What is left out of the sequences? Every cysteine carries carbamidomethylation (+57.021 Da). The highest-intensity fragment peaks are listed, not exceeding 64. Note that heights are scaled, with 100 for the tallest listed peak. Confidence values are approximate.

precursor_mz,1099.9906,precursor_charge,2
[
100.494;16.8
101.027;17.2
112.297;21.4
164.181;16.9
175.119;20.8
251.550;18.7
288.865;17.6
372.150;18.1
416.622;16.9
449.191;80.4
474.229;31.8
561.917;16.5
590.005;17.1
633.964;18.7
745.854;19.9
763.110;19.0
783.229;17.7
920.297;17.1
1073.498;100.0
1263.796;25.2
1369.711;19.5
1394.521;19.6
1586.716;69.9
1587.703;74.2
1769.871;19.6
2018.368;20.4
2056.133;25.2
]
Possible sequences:
* GDAGAP(ox)GAP(ox)GSQGAP(ox)GLQGMP(ox)GER [less likely]
Neutral mass: 2197.967 Da
Labelled peaks: 175.12: y1, 372.15: b5, 474.23: y4, 1073.50: y10, 1586.72: y16

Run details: Taxon: Homo sapiens. The proteins had been digested by trypsin. The peptides were measured on Q Exactive.